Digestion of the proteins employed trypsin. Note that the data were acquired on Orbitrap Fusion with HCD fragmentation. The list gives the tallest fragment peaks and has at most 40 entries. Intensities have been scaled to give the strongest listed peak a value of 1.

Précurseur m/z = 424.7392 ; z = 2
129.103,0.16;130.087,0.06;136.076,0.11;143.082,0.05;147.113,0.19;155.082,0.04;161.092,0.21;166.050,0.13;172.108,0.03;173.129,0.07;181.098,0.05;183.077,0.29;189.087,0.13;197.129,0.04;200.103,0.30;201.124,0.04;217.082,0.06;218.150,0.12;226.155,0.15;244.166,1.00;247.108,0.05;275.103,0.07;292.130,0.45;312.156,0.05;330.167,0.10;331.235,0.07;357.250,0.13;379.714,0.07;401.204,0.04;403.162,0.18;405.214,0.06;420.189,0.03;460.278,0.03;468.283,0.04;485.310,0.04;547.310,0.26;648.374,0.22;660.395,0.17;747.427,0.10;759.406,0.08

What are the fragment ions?
147.113: y1 +K, 218.150: y2 +A, 331.235: y3 +I, 460.278: y4 +E, 547.310: y5 +S, 660.395: y6 +I, 747.427: y7 +S, 189.087: b2 +TS, 129.103: y1-H2O, 130.087: y1-NH3, 201.124: y2-NH3, 161.092: a2, 312.156: internal ISE-H2O, 330.167: internal ISE, 401.204: internal SEIA

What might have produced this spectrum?
TSISEIAK
Certainty: very high
Alternative assignments: none

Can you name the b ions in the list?
b2.

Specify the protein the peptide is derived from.
Recombinase-like protein (SMUL_0140, A0AA86AKU3, Sulfurospirillum multivorans), residues 160 to 167.